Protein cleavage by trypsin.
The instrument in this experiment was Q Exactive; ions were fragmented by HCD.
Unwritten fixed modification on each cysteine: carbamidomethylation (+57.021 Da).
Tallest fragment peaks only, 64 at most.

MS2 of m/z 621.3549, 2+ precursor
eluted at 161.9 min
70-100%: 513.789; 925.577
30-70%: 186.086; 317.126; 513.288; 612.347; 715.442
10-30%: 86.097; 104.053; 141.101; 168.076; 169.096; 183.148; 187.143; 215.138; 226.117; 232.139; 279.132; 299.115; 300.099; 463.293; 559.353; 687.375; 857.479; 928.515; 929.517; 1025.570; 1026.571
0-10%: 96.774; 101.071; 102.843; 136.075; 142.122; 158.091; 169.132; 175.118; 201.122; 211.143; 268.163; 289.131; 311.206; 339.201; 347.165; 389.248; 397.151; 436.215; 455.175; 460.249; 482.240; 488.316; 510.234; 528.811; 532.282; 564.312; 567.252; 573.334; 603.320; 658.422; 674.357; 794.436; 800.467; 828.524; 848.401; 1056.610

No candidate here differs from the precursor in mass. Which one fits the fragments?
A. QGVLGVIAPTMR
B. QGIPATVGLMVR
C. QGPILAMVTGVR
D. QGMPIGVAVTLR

Answer: D

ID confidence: 99%
Marked peaks: 175.118: y1 +R; 389.248: y3 +TL; 488.316: y4 +V; 559.353: y5 +A; 658.422: y6 +V; 715.442: y7 +G; 828.524: y8 +I; 925.577: y9 +P; 463.293: y9++; 1056.610: y10 +M; 528.811: y10++; 186.086: b2 +QG; 317.126: b3 +M; 168.076: b2-H2O; 299.115: b3-H2O; 300.099: b3-NH3; 397.151: b4-NH3; 510.234: b5-NH3; 567.252: b6-NH3; 101.071: a1; 158.091: a2; 289.131: a3; 612.347: p-H2O++; 183.148: int PI-CO; 187.143: int TL-CO; 201.122: int VT; 211.143: int PI; 215.138: int TL; 268.163: int PIG; 86.097: imm L/I; 104.053: imm M